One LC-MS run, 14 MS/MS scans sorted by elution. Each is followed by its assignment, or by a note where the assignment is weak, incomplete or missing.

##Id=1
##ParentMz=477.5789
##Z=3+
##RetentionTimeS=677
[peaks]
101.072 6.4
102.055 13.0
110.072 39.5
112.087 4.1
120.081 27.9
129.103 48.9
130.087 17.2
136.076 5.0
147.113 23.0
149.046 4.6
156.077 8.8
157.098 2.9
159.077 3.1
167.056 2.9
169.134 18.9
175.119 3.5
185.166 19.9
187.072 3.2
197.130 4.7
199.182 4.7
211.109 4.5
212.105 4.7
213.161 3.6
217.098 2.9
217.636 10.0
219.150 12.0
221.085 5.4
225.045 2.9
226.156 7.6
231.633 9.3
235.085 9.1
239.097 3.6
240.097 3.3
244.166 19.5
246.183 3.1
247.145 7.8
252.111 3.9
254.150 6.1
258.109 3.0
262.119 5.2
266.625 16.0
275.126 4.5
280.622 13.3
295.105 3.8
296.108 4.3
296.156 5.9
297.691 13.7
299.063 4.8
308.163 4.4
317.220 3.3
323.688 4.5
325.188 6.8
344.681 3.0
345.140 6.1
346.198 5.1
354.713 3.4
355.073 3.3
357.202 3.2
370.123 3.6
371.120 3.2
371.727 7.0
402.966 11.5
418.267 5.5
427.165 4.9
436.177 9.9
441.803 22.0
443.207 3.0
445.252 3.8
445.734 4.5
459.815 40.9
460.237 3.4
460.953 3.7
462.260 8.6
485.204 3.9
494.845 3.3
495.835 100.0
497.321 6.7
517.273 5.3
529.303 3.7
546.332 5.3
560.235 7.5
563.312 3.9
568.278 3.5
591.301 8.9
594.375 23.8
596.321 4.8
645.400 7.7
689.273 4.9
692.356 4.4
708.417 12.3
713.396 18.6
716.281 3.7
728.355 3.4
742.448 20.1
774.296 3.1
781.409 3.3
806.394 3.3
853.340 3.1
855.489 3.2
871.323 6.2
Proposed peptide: RS(ph)VHEPVQTGLK (prob. 0.98)
Theoretical neutral mass: 1429.7079 Da
Measured neutral mass: 1429.715 Da
Peak annotations: y1 at 147.11 | y3 at 317.22 | y4 at 418.27 | y5 at 546.33 | y6 at 645.40 | y7 at 742.45 | y7²⁺ at 371.73 | b4 at 560.24 | b4²⁺ at 280.62 | b5 at 689.27 | b5²⁺ at 345.14 | b7²⁺ at 443.21 | y1-H2O at 129.10 | y1-NH3 at 130.09 | y5-NH3 at 529.30 | b4-H3PO4 at 462.26 | b4-H3PO4²⁺ at 231.63 | b5-H3PO4 at 591.30 | b5-H3PO4²⁺ at 296.16 | b6-H3PO4²⁺ at 344.68 | PVQ internal at 325.19 | imm. Q at 101.07 | imm. E at 102.06 | imm. H at 110.07 | imm. R-NH3 at 112.09

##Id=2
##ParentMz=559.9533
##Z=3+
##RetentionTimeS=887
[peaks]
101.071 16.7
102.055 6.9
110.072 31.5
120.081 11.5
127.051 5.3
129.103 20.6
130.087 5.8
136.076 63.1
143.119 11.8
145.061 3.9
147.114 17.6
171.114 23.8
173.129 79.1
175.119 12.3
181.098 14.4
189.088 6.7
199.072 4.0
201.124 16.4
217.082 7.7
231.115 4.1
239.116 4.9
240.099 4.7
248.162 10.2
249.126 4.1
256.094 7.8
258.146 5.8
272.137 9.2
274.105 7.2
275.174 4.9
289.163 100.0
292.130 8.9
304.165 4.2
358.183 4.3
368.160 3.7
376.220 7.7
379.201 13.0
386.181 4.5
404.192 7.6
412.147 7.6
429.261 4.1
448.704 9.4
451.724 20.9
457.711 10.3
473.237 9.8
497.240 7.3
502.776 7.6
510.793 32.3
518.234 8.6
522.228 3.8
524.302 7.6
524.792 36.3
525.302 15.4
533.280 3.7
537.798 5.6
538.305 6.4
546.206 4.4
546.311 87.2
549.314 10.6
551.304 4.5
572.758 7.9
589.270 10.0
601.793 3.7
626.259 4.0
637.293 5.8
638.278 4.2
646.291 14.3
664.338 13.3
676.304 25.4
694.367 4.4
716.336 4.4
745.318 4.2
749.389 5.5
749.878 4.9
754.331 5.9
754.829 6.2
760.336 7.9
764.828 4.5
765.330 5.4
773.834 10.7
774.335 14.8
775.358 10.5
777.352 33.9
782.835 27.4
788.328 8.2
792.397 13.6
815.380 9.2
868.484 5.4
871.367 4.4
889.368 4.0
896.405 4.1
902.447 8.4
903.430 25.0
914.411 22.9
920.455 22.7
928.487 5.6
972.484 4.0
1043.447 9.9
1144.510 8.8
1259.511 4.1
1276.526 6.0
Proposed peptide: YQLAHHIVENPNDK (prob. 0.65)
Measured neutral mass: 1676.838 Da
Peak annotations: y1 at 147.11 | y4 at 473.24 | y7 at 815.38 | y8 at 928.49 | y9²⁺ at 533.28 | y10²⁺ at 601.79 | b2 at 292.13 | y1-H2O at 129.10 | y1-NH3 at 130.09 | y13-NH3²⁺ at 749.39 | imm. Q at 101.07 | imm. E at 102.06 | imm. H at 110.07 | imm. Y at 136.08

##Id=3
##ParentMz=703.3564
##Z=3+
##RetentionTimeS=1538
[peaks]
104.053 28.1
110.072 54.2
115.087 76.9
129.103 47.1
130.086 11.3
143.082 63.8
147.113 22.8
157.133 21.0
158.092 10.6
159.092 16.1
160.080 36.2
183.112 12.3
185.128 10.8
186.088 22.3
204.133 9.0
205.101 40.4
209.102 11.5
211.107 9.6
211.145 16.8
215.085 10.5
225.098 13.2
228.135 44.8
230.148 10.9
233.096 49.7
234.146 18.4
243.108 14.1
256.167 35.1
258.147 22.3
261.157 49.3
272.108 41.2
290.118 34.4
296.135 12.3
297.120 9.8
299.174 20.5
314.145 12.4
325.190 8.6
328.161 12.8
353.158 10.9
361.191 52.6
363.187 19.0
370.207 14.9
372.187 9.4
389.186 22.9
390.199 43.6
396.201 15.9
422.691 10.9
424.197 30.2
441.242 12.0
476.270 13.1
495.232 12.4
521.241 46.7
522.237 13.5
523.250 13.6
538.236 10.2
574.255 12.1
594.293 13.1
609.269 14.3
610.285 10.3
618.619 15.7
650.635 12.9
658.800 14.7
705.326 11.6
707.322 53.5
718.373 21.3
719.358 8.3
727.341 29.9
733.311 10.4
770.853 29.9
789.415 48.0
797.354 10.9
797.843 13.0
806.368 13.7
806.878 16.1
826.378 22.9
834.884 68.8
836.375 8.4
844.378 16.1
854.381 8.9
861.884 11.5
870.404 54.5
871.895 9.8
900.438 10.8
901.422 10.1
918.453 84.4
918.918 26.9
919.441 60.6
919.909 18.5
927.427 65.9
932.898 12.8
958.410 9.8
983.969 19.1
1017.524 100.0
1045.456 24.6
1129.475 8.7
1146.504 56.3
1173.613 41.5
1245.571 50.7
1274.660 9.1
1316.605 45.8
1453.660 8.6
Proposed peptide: TGSTEPKMTGVVEANQIESK picked at isotope +2 (prob. 0.99)
Theoretical neutral mass: 2105.0310 Da
Measured neutral mass: 2107.047 Da (M+2 peak)
Peak annotations: y1 at 147.11 | y2 at 234.15 | y3 at 363.19 | y4 at 476.27 | y6 at 718.37 | y7 at 789.42 | y8 at 918.45 | y9 at 1017.52 | y11 at 1173.61 | y12 at 1274.66 | y1-H2O at 129.10 | y1-NH3 at 130.09 | y8-H2O at 900.44 | y8-NH3 at 901.42 | b16-H2O²⁺ at 806.88 | imm. M at 104.05

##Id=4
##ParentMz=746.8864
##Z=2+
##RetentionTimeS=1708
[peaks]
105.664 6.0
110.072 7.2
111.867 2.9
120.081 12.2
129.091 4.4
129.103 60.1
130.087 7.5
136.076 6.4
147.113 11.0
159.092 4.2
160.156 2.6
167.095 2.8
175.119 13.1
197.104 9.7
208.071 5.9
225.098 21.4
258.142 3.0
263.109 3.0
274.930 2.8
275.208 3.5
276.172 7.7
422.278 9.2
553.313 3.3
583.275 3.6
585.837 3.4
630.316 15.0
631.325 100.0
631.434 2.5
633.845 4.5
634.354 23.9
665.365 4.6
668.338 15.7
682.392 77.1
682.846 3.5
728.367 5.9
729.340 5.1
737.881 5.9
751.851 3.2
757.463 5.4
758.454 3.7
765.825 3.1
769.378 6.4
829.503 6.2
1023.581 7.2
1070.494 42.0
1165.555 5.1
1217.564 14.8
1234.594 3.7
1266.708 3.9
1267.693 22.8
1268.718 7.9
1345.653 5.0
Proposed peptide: GRIPEDTWDFKK picked at isotope +1 (prob. 0.99)
Theoretical neutral mass: 1490.7518 Da
Measured neutral mass: 1491.758 Da (M+1 peak)
Peak annotations: y1 at 147.11 | y2 at 275.21 | y3 at 422.28 | y9 at 1165.56 | y9²⁺ at 583.28 | b5 at 553.31 | b6 at 668.34 | b7 at 769.38 | b9 at 1070.49 | b10 at 1217.56 | b11 at 1345.65 | y1-H2O at 129.10 | y1-NH3 at 130.09 | b2-NH3 at 197.10 | prec-NH3²⁺ at 737.88 | imm. F at 120.08 | imm. W at 159.09

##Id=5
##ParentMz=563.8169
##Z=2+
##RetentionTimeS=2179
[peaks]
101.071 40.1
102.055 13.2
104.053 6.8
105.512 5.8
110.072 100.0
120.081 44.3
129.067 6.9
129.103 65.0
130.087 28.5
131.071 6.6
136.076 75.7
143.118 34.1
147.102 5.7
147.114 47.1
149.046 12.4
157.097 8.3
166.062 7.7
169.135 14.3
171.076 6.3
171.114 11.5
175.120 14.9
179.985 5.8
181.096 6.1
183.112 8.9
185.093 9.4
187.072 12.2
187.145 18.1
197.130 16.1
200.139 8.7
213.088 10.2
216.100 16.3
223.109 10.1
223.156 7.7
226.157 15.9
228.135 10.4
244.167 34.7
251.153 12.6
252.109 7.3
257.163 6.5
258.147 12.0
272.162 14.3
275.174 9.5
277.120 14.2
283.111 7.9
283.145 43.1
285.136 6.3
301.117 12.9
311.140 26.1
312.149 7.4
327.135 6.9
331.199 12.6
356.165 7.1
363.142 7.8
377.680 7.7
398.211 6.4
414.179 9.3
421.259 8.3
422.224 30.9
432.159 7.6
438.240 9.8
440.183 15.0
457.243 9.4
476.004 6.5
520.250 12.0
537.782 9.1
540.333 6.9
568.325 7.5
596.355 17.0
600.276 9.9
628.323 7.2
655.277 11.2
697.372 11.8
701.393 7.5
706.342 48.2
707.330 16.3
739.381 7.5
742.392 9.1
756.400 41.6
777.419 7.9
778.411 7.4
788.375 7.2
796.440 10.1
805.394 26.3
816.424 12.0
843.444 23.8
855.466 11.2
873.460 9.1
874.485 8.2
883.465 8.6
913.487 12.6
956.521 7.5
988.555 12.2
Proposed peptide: GIIHFEVSPK (prob. 0.99)
Theoretical neutral mass: 1125.6182 Da
Measured neutral mass: 1125.619 Da
Peptide ends: one end was not made by the enzyme
Peak annotations: y1 at 147.11 | y2 at 244.17 | y3 at 331.20 | y7 at 843.44 | y7²⁺ at 422.22 | y8 at 956.52 | b2 at 171.11 | b4 at 421.26 | b5 at 568.33 | b6 at 697.37 | b7 at 796.44 | b8 at 883.47 | y1-H2O at 129.10 | y1-NH3 at 130.09 | y2-H2O at 226.16 | a2 at 143.12 | a5 at 540.33 | HFE internal at 414.18 | imm. E at 102.06 | imm. H at 110.07 | imm. F at 120.08

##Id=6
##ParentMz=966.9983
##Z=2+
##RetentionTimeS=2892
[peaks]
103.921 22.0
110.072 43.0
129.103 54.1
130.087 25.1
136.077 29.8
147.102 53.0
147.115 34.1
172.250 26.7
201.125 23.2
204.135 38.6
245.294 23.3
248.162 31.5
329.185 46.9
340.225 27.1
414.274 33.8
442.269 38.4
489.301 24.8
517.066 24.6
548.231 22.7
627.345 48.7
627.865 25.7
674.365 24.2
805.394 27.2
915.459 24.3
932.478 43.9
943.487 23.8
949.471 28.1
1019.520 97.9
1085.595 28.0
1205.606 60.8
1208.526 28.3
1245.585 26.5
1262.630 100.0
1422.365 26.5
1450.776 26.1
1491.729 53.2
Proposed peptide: TGLGLTQGWSNTNNLQTK (prob. 0.99)
Theoretical neutral mass: 1931.9701 Da
Measured neutral mass: 1931.982 Da
Peptide ends: one end was not made by the enzyme
Peak annotations: y1 at 147.12 | y2 at 248.16 | y4 at 489.30 | y8 at 932.48 | y9 at 1019.52 | y10 at 1205.61 | y11 at 1262.63 | y13 at 1491.73 | b4 at 329.19 | b5 at 442.27 | y1-H2O at 129.10 | y1-NH3 at 130.09 | y8-NH3 at 915.46 | y11-NH3 at 1245.59 | a5 at 414.27

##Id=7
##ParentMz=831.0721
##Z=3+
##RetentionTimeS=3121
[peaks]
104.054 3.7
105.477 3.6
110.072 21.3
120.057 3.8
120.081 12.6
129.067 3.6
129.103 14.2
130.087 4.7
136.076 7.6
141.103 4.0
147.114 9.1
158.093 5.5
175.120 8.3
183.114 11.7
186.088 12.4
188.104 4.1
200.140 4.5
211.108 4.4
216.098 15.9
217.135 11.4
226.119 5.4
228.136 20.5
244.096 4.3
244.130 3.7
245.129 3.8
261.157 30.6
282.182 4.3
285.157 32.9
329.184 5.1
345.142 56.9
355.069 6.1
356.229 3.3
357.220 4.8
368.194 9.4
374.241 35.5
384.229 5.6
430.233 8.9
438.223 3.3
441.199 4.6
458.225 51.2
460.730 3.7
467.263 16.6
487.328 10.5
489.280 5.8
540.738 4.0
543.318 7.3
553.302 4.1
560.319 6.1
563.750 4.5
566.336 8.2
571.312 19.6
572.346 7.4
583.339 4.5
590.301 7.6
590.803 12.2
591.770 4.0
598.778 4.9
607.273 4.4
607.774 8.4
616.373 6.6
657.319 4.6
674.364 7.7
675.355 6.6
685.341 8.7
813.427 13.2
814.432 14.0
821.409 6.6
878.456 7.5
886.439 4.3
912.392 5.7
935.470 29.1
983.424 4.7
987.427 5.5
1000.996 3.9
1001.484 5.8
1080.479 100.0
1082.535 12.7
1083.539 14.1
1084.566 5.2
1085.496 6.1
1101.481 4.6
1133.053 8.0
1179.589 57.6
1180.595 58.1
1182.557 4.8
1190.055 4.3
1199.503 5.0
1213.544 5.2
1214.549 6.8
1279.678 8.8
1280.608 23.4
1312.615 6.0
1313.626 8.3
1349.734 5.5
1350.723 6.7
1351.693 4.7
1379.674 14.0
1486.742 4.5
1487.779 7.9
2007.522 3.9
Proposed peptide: INTYNDFHHAVPFGGFNASGLGR (prob. 0.99)
Theoretical neutral mass: 2490.1829 Da
Measured neutral mass: 2490.194 Da
Peptide ends: one end was not made by the enzyme
Peak annotations: y1 at 175.12 | y5 at 489.28 | y6 at 560.32 | y7 at 674.36 | y9 at 878.46 | y10 at 935.47 | y11 at 1082.54 | y12 at 1179.59 | y12²⁺ at 590.30 | y14²⁺ at 675.36 | y15 at 1486.74 | b2 at 228.14 | b3 at 329.18 | b10 at 1213.54 | b10²⁺ at 607.27 | b11 at 1312.62 | y1-NH3 at 158.09 | b2-NH3 at 211.11 | b8-H2O at 987.43 | a2 at 200.14 | ASG internal at 216.10 | imm. H at 110.07 | imm. F at 120.08 | imm. Y at 136.08 | y11+i at 1083.54 | y12+i at 1180.60 | b10+i at 1214.55 | b11+i at 1313.63

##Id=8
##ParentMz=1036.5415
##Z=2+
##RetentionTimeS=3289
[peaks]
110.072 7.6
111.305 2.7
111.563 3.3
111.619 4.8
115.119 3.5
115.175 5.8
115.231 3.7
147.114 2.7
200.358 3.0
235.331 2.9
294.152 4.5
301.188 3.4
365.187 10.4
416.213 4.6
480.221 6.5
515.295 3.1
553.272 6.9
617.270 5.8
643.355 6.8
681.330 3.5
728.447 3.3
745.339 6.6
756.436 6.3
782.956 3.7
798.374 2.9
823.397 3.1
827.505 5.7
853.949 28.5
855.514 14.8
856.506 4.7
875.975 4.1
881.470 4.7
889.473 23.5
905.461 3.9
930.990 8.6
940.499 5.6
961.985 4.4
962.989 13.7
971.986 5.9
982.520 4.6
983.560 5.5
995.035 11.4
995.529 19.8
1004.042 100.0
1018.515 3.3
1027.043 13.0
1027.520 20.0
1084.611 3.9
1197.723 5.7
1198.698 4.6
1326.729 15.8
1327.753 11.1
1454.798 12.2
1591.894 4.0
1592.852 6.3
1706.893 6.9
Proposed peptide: RSTVAQLVQTLEQHDAM(ox)K picked at isotope +1 (prob. 0.99)
Theoretical neutral mass: 2070.0528 Da
Measured neutral mass: 2071.068 Da (M+1 peak)
Peak annotations: y1 at 147.11 | y2 at 294.15 | y3 at 365.19 | y4 at 480.22 | y5 at 617.27 | y6 at 745.34 | b5 at 515.30 | b6 at 643.36 | b7 at 756.44 | b8 at 855.51 | b9 at 983.56 | b10 at 1084.61 | b12 at 1326.73 | b13 at 1454.80 | b15 at 1706.89 | b15²⁺ at 853.95 | b16²⁺ at 889.47 | b17²⁺ at 962.99 | y3-CH4SO at 301.19 | y4-CH4SO at 416.21 | y5-CH4SO at 553.27 | y6-CH4SO at 681.33 | y16-H2O²⁺ at 905.46 | a7 at 728.45 | prec-CH4SO²⁺ at 1004.04 | prec-H2O²⁺ at 1027.04 | prec-NH3²⁺ at 1027.52 | imm. H at 110.07

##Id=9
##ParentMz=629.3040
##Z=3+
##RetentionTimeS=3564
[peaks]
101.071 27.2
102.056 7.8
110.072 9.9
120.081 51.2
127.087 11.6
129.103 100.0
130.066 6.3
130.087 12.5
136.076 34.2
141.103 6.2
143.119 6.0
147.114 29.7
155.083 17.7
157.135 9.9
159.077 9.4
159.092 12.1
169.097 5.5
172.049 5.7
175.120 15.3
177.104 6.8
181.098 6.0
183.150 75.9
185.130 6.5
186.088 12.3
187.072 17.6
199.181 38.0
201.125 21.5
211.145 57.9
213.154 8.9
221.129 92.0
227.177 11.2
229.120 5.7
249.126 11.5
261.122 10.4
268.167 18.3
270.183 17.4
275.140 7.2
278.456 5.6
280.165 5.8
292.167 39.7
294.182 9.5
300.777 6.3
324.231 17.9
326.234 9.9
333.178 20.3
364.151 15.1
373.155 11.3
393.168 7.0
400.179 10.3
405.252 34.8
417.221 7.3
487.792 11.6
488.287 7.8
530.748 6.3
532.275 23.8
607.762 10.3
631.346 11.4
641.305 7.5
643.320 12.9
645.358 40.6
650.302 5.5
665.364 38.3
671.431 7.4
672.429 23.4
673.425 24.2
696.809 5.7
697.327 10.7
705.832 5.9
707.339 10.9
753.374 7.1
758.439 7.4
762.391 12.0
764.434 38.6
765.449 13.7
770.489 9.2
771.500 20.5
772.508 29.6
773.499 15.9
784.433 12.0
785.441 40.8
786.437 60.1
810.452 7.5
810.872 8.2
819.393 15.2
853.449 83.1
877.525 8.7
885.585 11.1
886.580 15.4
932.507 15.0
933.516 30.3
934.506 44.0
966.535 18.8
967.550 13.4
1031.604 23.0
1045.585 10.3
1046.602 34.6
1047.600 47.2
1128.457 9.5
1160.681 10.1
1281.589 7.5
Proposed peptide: TFDLQSDANNILAQGEK and a sodium ion in place of a proton (+21.982 Da), position not fixed by the fragments (prob. 0.75)
Measured neutral mass: 1884.890 Da
Peak annotations: y1 at 147.11 | y3 at 333.18 | y5 at 532.28 | y6 at 645.36 | y7 at 758.44 | y12 at 1281.59 | y12²⁺ at 641.31 | y15²⁺ at 819.39 | b2 at 249.13 | b3 at 364.15 | b10 at 1128.46 | y1-H2O at 129.10 | y1-NH3 at 130.09 | y2-NH3²⁺ at 130.07 | y14-NH3²⁺ at 753.37 | y15-NH3²⁺ at 810.87 | a2 at 221.13 | imm. Q at 101.07 | imm. E at 102.06 | imm. F at 120.08

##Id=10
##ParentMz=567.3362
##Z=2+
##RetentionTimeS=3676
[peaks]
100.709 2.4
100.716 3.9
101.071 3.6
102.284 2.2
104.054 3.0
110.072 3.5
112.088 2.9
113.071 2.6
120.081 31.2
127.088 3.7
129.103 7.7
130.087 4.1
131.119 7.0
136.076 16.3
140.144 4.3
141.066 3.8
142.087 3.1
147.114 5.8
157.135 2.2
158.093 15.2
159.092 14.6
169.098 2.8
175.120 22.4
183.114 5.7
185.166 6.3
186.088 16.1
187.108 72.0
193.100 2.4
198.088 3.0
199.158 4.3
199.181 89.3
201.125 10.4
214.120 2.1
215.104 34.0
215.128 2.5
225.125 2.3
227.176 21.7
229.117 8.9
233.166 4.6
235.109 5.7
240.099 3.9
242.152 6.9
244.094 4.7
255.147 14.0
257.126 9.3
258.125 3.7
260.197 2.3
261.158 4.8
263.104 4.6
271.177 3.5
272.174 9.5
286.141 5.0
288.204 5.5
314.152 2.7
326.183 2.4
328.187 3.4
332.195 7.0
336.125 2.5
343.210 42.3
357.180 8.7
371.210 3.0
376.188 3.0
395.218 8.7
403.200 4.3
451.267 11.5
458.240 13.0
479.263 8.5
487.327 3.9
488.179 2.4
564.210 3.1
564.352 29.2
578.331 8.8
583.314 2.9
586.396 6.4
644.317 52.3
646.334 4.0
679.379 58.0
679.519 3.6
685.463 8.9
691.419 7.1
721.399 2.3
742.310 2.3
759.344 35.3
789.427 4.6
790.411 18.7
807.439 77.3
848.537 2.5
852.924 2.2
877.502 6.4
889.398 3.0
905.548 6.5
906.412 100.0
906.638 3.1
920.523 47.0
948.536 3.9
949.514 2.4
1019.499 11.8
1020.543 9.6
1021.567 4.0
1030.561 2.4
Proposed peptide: LDGYVVNLLK (prob. 0.85)
Theoretical neutral mass: 1132.6492 Da
Measured neutral mass: 1132.658 Da
Peptide ends: one end was not made by the enzyme
Peak annotations: y1 at 147.11 | y2 at 260.20 | y4 at 487.33 | y5 at 586.40 | y6 at 685.46 | y7 at 848.54 | y8 at 905.55 | b2 at 229.12 | b3 at 286.14 | y1-H2O at 129.10 | y1-NH3 at 130.09 | a2 at 201.13 | imm. Y at 136.08

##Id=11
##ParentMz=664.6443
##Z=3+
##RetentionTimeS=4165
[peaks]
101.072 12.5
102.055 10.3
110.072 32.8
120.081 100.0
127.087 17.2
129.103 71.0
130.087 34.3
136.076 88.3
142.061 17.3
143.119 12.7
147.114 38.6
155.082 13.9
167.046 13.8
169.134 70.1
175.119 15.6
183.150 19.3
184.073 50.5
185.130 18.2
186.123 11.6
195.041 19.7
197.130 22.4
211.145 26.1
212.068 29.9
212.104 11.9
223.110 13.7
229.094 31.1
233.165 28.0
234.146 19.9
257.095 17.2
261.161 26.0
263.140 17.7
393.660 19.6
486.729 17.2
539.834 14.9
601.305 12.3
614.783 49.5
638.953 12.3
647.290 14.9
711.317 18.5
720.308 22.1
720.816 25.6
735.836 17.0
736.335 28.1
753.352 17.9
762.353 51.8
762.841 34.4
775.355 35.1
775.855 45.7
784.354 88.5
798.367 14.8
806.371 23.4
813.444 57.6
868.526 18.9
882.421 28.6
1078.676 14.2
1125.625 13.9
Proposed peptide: NNPVPPELTLDYYGFSK with a calcium ion in place of two protons (+37.947 Da) (unlocalised) (prob. 0.40)
Measured neutral mass: 1990.911 Da
Peak annotations: y1 at 147.11 | y2 at 234.15 | y5 at 601.31 | y12²⁺ at 735.84 | y13²⁺ at 784.35 | y15²⁺ at 882.42 | b2 at 229.09 | y1-H2O at 129.10 | y1-NH3 at 130.09 | y13-H2O²⁺ at 775.36 | y13-NH3²⁺ at 775.86 | b2-NH3 at 212.07 | imm. F at 120.08 | imm. Y at 136.08 | y12²⁺+i at 736.34

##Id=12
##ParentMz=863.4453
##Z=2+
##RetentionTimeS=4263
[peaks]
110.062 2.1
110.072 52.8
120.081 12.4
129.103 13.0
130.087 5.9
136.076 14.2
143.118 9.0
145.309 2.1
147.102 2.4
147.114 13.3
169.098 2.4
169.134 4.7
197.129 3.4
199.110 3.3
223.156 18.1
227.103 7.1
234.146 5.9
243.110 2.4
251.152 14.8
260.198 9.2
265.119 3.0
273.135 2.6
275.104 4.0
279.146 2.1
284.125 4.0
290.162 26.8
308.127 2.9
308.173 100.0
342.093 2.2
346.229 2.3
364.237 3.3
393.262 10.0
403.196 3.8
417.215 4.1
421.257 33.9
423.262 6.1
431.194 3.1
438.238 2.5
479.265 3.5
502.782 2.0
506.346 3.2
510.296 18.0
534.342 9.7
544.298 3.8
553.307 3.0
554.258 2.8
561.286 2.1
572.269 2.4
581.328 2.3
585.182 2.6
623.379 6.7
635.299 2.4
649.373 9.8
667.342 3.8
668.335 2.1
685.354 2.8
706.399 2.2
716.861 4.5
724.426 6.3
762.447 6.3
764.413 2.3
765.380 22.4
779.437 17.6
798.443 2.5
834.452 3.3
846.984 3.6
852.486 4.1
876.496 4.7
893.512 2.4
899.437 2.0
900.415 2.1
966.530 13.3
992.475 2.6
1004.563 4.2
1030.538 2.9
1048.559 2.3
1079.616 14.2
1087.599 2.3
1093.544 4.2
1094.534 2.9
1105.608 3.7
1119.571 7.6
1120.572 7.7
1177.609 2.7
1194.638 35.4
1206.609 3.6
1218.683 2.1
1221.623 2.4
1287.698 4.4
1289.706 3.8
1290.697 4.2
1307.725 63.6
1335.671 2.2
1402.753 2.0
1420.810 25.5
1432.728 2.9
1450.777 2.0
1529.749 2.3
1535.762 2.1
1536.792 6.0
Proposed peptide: PVPPELTLDYYGFSK (prob. 0.75)
Measured neutral mass: 1724.876 Da
Peak annotations: y1 at 147.11 | y2 at 234.15 | y4 at 438.24 | y8 at 992.48 | y9 at 1093.54 | y10 at 1206.61 | y11 at 1335.67 | y11²⁺ at 668.34 | y12 at 1432.73 | y12²⁺ at 716.86 | y13 at 1529.75 | y13²⁺ at 765.38 | b2 at 197.13 | y1-H2O at 129.10 | y1-NH3 at 130.09 | y7-H2O²⁺ at 431.19 | a2 at 169.13 | imm. F at 120.08 | imm. Y at 136.08

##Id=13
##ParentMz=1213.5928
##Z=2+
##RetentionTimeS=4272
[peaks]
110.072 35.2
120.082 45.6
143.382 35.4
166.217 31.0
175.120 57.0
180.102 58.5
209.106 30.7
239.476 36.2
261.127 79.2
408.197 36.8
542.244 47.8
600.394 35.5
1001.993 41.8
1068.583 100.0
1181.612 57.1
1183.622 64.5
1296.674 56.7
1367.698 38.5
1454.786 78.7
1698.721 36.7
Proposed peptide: IM(ox)FFDEATSALDTHTEQALLR picked at isotope +1 (prob. 0.90)
Theoretical neutral mass: 2424.1631 Da
Measured neutral mass: 2425.171 Da (M+1 peak)
Peak annotations: y1 at 175.12 | y5 at 600.39 | y9 at 1068.58 | y10 at 1183.62 | y11 at 1296.67 | y13 at 1454.79 | b2 at 261.13 | b3 at 408.20 | imm. H at 110.07 | imm. F at 120.08

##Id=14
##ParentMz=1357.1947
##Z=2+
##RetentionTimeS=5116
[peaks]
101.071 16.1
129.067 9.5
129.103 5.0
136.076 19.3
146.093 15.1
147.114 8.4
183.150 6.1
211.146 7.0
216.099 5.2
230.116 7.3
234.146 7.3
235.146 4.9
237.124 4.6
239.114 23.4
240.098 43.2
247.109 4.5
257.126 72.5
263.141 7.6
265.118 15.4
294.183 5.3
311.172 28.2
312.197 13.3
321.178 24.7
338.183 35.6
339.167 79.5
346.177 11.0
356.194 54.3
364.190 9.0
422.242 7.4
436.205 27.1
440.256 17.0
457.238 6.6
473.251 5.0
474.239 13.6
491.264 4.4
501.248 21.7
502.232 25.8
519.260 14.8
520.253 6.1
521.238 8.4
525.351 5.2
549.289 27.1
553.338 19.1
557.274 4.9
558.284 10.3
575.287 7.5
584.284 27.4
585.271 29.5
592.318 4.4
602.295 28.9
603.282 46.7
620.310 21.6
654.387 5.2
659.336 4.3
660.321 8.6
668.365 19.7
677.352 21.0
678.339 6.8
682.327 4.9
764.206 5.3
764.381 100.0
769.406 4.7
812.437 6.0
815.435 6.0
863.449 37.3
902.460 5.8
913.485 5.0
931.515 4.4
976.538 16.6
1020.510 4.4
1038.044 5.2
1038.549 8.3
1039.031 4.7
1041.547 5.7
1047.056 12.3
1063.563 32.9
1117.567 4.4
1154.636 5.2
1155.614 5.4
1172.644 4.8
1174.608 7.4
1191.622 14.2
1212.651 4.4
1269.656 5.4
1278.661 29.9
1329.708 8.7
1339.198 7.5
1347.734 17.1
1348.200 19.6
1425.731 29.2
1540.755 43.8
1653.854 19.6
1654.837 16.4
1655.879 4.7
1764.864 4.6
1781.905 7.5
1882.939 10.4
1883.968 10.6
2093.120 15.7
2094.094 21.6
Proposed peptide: QQVYTPLTQIDFSQSLVSQLDSSK picked at isotope +1 (prob. 0.99)
Theoretical neutral mass: 2711.3654 Da
Measured neutral mass: 2712.375 Da (M+1 peak)
Peak annotations: y1 at 147.11 | y2 at 234.15 | y3 at 321.18 | y4 at 436.21 | y5 at 549.29 | y6 at 677.35 | y7 at 764.38 | y8 at 863.45 | y9 at 976.54 | y10 at 1063.56 | y11 at 1191.62 | y12 at 1278.66 | y13 at 1425.73 | y14 at 1540.76 | y15 at 1653.85 | y16 at 1781.91 | y17 at 1882.94 | y19²⁺ at 1047.06 | b2 at 257.13 | b3 at 356.19 | b4 at 519.26 | b5 at 620.31 | b10 at 1172.64 | y1-H2O at 129.10 | y6-H2O at 659.34 | y6-NH3 at 660.32 | y11-NH3 at 1174.61 | y16-NH3 at 1764.86 | y19-H2O²⁺ at 1038.04 | b2-H2O at 239.11 | b2-NH3 at 240.10 | b3-H2O at 338.18 | b3-NH3 at 339.17 | b4-H2O at 501.25 | b4-NH3 at 502.23 | b5-H2O at 602.30 | b5-NH3 at 603.28 | b7-H2O at 812.44 | b8-H2O at 913.49 | b9-H2O at 1041.55 | b10-H2O at 1154.64 | b10-NH3 at 1155.61 | b11-H2O at 1269.66 | a1 at 101.07 | a4 at 491.26 | prec-NH3²⁺ at 1348.20 | PL-CO internal at 183.15 | PL internal at 211.15 | SQ internal at 216.10 | TQ internal at 230.12 | VY-CO internal at 235.15 | YT-CO internal at 237.12 | YT-H2O internal at 247.11 | VY internal at 263.14 | YT internal at 265.12 | VYT-H2O internal at 346.18 | VYT internal at 364.19 | PLTQI internal at 553.34 | PLTQID internal at 668.37 | imm. Y at 136.08 | y19-H2O²⁺+i at 1038.55

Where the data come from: This one is from Saccharomyces cerevisiae. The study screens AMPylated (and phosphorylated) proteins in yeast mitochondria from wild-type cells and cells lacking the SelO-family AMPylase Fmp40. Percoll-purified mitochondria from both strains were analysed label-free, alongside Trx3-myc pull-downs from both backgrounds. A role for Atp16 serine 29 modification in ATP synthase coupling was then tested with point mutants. Protease used: trypsin. The method of fragmentation was HCD.